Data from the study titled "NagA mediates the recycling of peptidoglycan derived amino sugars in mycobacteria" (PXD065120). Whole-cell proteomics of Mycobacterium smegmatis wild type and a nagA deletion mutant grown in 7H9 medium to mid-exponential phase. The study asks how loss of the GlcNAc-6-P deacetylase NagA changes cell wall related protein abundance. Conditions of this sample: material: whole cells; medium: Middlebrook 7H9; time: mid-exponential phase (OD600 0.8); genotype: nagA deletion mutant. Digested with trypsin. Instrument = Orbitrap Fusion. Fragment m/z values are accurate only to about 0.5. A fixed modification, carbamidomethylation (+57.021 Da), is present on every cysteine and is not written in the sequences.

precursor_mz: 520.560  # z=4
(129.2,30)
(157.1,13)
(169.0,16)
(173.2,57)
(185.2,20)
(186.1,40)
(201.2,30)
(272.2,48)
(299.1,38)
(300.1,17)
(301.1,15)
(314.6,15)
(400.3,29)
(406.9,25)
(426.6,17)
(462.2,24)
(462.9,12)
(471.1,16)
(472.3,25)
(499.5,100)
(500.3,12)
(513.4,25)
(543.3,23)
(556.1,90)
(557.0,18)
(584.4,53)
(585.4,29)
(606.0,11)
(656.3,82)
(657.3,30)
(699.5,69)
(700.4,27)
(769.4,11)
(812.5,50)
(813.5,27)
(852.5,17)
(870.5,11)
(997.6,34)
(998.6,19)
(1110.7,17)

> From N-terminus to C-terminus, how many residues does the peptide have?
Residues: 19.

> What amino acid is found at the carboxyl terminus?
That is arginine (R).

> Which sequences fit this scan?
{"ALKDDIITVLGQLDALKPR": "99%"}

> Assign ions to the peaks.
mz,ion
499.5,y9^2
556.1,y10^2
656.3,b6 or y12^2
699.5,y6
584.4,y5
812.5,y7
272.2,y2
997.6,y9
400.3,y3
813.5,y7 M+1
700.4,y6 M+1
513.4,y4
406.9,y7^2
543.3,b5
185.2,b2
998.6,y9 M+1
1110.7,y10
852.5,b8-18
471.1,y8^2
870.5,b8
769.4,b7

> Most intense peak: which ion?
For m/z 499.5, the assignment is y9^2: the last 9 residues (GQLDALKPR), charge 2+.

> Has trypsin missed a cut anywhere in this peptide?
n = 1; after K3.

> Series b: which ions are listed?
b2, b5, b7 and b8.

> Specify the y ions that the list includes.
y2, y3, y4, y5, y6, y7, y8, y9 and y10.